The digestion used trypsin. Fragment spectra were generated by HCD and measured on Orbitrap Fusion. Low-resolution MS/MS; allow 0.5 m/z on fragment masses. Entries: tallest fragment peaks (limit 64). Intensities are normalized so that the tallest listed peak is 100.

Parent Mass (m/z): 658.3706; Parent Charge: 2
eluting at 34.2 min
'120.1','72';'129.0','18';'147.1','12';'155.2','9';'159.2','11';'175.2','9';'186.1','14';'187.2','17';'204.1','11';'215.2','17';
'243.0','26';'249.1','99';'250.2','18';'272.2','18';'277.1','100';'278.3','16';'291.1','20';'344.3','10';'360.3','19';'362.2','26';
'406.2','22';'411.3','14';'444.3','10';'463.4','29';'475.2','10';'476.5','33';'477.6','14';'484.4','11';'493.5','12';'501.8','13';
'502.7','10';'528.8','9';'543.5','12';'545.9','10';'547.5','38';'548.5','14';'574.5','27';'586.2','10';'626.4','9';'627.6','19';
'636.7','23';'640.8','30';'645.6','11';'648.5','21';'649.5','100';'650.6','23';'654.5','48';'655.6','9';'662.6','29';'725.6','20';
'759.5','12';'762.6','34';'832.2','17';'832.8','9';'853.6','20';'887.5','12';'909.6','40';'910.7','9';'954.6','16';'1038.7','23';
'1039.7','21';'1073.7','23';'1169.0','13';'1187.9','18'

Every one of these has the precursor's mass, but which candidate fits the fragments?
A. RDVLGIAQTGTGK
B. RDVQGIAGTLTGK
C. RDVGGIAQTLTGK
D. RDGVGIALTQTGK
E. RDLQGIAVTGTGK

Option A.

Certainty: almost certain, 99%
Explained peaks: 649.5 prec-H2O 2+ | 654.5 b6 | 662.6 y7 | 463.4 y5 | 362.2 y4 | 853.6 b8 | 725.6 b7 | 272.2 b2 | 954.6 b9 | 147.1 y1 | 484.4 b4 | 204.1 y2 | 344.3 y4-H2O | 655.6 b6 M+1